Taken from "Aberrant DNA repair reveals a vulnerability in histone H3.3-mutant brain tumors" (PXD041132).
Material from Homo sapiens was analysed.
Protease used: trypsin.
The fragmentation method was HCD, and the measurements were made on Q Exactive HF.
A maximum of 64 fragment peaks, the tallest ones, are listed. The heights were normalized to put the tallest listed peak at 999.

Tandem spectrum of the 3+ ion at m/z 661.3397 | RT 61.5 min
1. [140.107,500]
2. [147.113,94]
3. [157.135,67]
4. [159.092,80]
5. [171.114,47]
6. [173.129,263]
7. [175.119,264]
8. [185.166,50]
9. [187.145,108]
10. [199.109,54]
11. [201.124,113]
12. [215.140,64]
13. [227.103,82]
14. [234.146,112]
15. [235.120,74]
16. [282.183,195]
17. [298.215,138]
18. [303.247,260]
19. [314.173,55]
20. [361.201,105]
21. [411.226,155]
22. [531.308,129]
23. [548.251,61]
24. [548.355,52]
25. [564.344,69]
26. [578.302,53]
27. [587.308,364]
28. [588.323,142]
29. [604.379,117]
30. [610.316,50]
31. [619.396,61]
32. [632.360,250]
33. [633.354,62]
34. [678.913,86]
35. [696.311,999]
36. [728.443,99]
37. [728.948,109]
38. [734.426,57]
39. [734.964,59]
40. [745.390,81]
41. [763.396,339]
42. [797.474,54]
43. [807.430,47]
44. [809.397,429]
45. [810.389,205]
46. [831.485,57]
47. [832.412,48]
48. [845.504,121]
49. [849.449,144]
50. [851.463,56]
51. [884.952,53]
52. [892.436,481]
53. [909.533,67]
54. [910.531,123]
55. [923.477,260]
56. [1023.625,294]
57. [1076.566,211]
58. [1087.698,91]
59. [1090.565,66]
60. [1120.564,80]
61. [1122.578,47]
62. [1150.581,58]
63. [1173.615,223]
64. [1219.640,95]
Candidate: YRNFDIPK(prop)EMTGIWR
Match probability: 90%
Not ruled out: none close
PTMs: propionylation on K8
Mass error: +4.7 ppm
Share of listed intensity explained: 50%
Bonds covered: 9 of 14
Source protein: Chloride intracellular channel protein 4 (CLIC4, Q9Y696)
Position in protein: 205-219
Observed mass: 1980.997 Da
Order not fixed by the main ion series: Y1-D5, G12-I13
Fragment ions:
m/z 159.092: W immonium
m/z 171.114: int. GI
m/z 175.119: y1
m/z 282.183: int. PK(prop)
m/z 314.173: int. K(prop)E
m/z 361.201: y2
m/z 411.226: int. PK(prop)E
m/z 531.308: y4
m/z 578.302: y9-H2O²⁺
m/z 587.308: y9²⁺
m/z 610.316: b9²⁺
m/z 632.360: y5
m/z 696.311: b5
m/z 745.390: y6-H2O
m/z 763.396: y6
m/z 809.397: b6
m/z 892.436: y7
m/z 1076.566: y8
m/z 1090.565: b8
m/z 1173.615: y9
m/z 1219.640: b9